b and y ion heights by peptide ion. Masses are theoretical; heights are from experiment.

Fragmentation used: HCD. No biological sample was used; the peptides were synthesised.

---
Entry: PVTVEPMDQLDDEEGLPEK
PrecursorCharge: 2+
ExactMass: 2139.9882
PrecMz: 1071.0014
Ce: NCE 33
moz: [147.113,197.128,276.155,298.176,373.208,397.245,486.292,526.287,543.314,672.356,801.399,808.361,916.426,1031.453,1144.537,1272.595,1387.622,1469.646,1518.663,1615.716,1744.758,1843.827,1944.874]
rel: [12,58,9,99,100,30,7,35,25,11,15,12,17,23,17,14,18,6,11,91,12,7,5]
label: ["y1","b2","y2","b3","y3","b4","y4","b5","y5","y6","y7","y14^2+","y8","y9","y10","y11","y12","b13","y13","y14","y15","y16","y17"]

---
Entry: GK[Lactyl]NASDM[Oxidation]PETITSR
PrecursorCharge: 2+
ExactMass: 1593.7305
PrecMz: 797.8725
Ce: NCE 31
moz: [175.119,258.145,262.151,363.199,372.188,402.217,443.225,475.734,476.283,530.257,577.330,612.282,645.284,669.304,706.373,792.319,803.426,950.461,1018.415,1065.488,1152.520,1223.557,1232.546,1337.600]
rel: [10,69,16,41,42,2,27,3,14,3,19,1,1,2,4,5,100,21,1,18,26,15,1,19]
label: ["y1","b2","y2","y3","b3","y7^2+","b4","y8^2+","y4","b5","y5","y11^2+","b6","y12^2+","y6","b7","y7","y8","b9","y9","y10","y11","b11","y12"]

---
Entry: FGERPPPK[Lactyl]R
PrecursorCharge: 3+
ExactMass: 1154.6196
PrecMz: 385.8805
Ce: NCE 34
moz: [175.119,205.097,236.648,245.624,285.174,294.150,333.700,334.140,375.235,411.751,472.288,476.272,490.241,504.783,569.341,587.294,666.393,684.346]
rel: [33,2,1,1,5,5,13,1,4,12,21,8,5,100,23,1,63,1]
label: ["y1","b2","y3^2+","b4^2+","y4^2+","b5^2+","y5^2+","b3","y2","y6^2+","y3","y7^2+","b4","y8^2+","y4","b5","y5","b6"]

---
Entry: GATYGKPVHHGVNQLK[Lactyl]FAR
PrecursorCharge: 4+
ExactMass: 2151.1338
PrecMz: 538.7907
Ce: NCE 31
moz: [129.066,175.119,230.114,246.156,289.650,297.174,338.177,353.716,387.711,393.224,440.227,450.198,456.240,482.913,524.770,525.623,553.281,578.293,587.329,593.341,602.815,636.336,659.836,675.346,706.425,723.865,780.408,787.931,880.489,911.473,948.526,1241.675]
rel: [9,64,19,19,1,16,5,9,3,95,15,7,4,4,4,5,5,1,13,100,13,5,48,7,19,35,37,2,5,12,1,1]
label: ["b2","y1","b3","y2","b6^2+","y4^2+","b7^2+","y5^2+","b8^2+","y3","b13^3+","b5","b9^2+","b14^3+","b10^2+","y13^3+","b11^2+","b6","y15^3+","y4","b12^2+","b17^3+","b13^2+","b7","y5","b14^2+","b15^2+","y13^2+","y15^2+","b9","y7","y10"]

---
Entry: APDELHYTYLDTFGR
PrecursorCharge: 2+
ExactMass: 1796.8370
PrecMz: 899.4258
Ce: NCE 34
moz: [169.097,175.119,232.140,284.124,379.209,413.167,480.257,526.251,595.283,636.804,659.801,663.310,693.346,708.367,710.325,757.867,812.370,815.381,826.373,863.907,871.431,927.421,972.479,1090.484,1135.542,1203.568,1272.601,1318.595,1385.685,1514.727,1629.754,1726.807]
rel: [7,11,5,15,6,33,59,12,11,16,1,24,2,12,1,3,1,2,10,9,26,4,74,3,100,2,68,4,13,4,8,1]
label: ["b2","y1","y2","b3","y3","b4","y4","b5","y5","y10^2+","b11^2+","b6","y11^2+","y6","b12^2+","y12^2+","b14^2+","y13^2+","b7","y14^2+","y7","b8","y8","b9","y9","b10","y10","b11","y11","y12","y13","y14"]

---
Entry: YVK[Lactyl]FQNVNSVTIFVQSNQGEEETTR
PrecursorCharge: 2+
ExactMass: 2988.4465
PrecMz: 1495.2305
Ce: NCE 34
moz: [175.119,463.255,506.257,610.324,635.299,821.364,1063.465,1150.497,1278.556,1377.624,1524.693,1637.777,1738.824]
rel: [41,100,23,20,41,51,22,59,39,54,75,19,40]
label: ["y1","b3","y4","b4","y5","y7","y9","y10","y11","y12","y13","y14","y15"]

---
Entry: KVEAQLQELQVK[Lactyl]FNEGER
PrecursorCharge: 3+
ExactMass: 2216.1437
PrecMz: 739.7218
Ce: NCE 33
moz: [175.119,228.171,278.658,304.162,335.200,357.213,361.183,399.229,428.250,463.751,476.230,490.226,520.293,525.764,556.309,584.322,604.269,633.856,669.393,751.337,797.452,926.494,951.453,1039.578,1050.521,1167.637,1178.580,1266.705,1291.664,1420.707,1466.821]
rel: [20,3,3,3,5,8,22,5,7,11,9,11,2,3,23,1,39,2,22,100,17,50,90,22,73,17,37,15,6,5,1]
label: ["y1","b2","b5^2+","y2","b6^2+","b3","y3","b7^2+","b4","b8^2+","y7^2+","y4","b9^2+","y8^2+","b5","b10^2+","y5","b11^2+","b6","y6","b7","b8","y7","b9","y8","b10","y9","b11","y10","y11","b12"]

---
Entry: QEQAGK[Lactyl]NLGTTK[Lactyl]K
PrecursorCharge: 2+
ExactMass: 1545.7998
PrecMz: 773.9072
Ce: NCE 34
moz: [147.113,258.108,347.229,386.167,448.277,514.226,549.324,606.346,714.342,719.430,833.473,1090.610,1161.647,1200.585,1289.706]
rel: [45,48,74,31,52,8,27,100,5,50,92,93,75,6,22]
label: ["y1","b2","y2","b3","y3","b5","y4","y5","b6","y6","y7","y9","y10","b11","y11"]

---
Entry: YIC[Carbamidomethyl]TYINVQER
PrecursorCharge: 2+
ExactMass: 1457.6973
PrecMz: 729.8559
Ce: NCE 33
moz: [175.119,277.155,304.162,323.169,432.220,437.185,511.767,531.289,538.233,645.331,758.416,921.479,1022.527,1182.557,1295.641]
rel: [25,20,5,2,11,9,1,8,5,42,49,54,56,100,2]
label: ["y1","b2","y2","y5^2+","y3","b3","y8^2+","y4","b4","y5","y6","y7","y8","y9","y10"]

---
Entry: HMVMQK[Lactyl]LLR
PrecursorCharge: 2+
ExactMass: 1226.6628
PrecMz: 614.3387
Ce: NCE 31
moz: [175.119,269.107,288.203,368.175,401.287,414.199,430.755,480.289,499.216,545.809,601.403,627.274,729.462,827.390,860.502,940.474,959.571,1053.558,1090.611]
rel: [27,84,5,16,5,2,1,1,4,1,6,4,12,4,43,3,100,1,59]
label: ["y1","b2","y2","b3","y3","b6^2+","y6^2+","y7^2+","b4","y8^2+","y4","b5","y5","b6","y6","b7","y7","b8","y8"]

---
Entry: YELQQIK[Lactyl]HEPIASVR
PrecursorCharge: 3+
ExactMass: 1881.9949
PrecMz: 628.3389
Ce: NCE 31
moz: [175.119,273.174,274.187,293.113,321.700,361.219,406.197,432.257,454.751,488.261,534.256,545.341,554.809,611.351,621.312,642.393,662.314,675.380,726.380,739.410,771.436,795.952,805.415,860.473,908.495,975.515,1108.611,1221.695]
rel: [51,2,2,100,12,6,11,18,11,5,2,6,26,45,6,90,4,10,1,3,27,56,6,21,35,1,11,8]
label: ["y1","y5^2+","y2","b2","y6^2+","y3","b3","y4","y8^2+","b7^2+","b4","y5","y9^2+","y10^2+","b9^2+","y6","b5","y11^2+","b11^2+","y12^2+","y7","y13^2+","b13^2+","y14^2+","y8","b7","y9","y10"]

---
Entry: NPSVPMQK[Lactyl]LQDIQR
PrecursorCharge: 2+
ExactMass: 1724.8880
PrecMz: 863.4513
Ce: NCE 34
moz: [175.119,212.103,299.135,303.178,416.262,531.289,659.347,664.853,714.387,772.431,972.547,1100.606,1231.646,1328.699,1427.767,1514.800]
rel: [15,21,7,4,9,5,8,8,3,9,8,6,6,100,4,3]
label: ["y1","b2","b3","y2","y3","y4","y5","y10^2+","y11^2+","y6","y7","y8","y9","y10","y11","y12"]

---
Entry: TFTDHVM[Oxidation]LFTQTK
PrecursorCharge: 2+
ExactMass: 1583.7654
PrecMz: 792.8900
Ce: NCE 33
moz: [147.113,248.160,249.123,376.219,477.267,560.795,602.257,618.308,624.335,668.832,701.325,737.419,848.361,884.455,961.445,983.523,1108.513,1235.609,1337.620]
rel: [60,100,72,20,43,31,55,10,37,26,72,31,40,33,46,28,32,11,16]
label: ["y1","y2","b2","y3","y4","y9^2+","b5","y10^2+","y5","y11^2+","b6","y6","b7","y7","b8","y8","b9","y10","b11"]

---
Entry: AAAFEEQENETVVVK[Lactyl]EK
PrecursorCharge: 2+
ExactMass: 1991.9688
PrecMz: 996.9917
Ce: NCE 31
moz: [143.081,147.113,214.119,276.155,361.187,476.271,575.340,619.272,674.408,747.331,773.477,874.524,876.373,923.939,961.473,990.416,1003.567,1117.610,1246.652,1503.754,1632.796]
rel: [33,42,52,30,6,100,94,8,62,1,7,26,15,10,3,9,3,29,28,41,5]
label: ["b2","y1","b3","y2","b4","y3","y4","b6","y5","b7","y6","y7","b8","b16^2+","y16^2+","b9","y8","y9","y10","y12","y13"]